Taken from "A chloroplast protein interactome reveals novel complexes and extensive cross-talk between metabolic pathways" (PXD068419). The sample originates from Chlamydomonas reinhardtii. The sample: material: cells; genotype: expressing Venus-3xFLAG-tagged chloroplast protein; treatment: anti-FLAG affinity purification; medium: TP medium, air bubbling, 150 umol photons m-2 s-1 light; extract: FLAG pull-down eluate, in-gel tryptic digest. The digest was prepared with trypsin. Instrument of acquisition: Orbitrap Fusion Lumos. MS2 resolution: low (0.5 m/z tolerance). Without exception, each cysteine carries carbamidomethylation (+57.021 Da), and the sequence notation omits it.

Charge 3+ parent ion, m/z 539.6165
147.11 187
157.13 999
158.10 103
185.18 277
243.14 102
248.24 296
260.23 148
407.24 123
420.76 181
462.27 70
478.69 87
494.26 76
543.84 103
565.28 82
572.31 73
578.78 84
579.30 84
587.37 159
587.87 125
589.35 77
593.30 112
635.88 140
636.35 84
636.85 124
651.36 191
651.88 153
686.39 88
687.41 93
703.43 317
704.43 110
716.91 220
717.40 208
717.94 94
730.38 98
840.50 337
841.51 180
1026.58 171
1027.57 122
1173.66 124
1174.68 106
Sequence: AIMKFWHNQNVTK 99%
Modifications: none; Elemental formula: C74H113N21O18S; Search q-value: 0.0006
Annotation: 147.11 = y(1), 248.24 = y(2), 589.35 = y(5), 703.43 = y(6), 840.50 = y(7), 420.76 = y(7)++, 1026.58 = y(8), 1173.66 = y(9), 587.37 = y(9)++, 651.36 = y(10)++, 716.91 = y(11)++, 478.69 = y(11)+++, 185.18 = b(2), 635.88 = b(10)++, 572.31 = y(5)-NH3, 686.39 = y(6)-NH3, 157.13 = a(2), 704.43 = y(6) isotope, 841.51 = y(7) isotope, 1027.57 = y(8) isotope, 1174.68 = y(9) isotope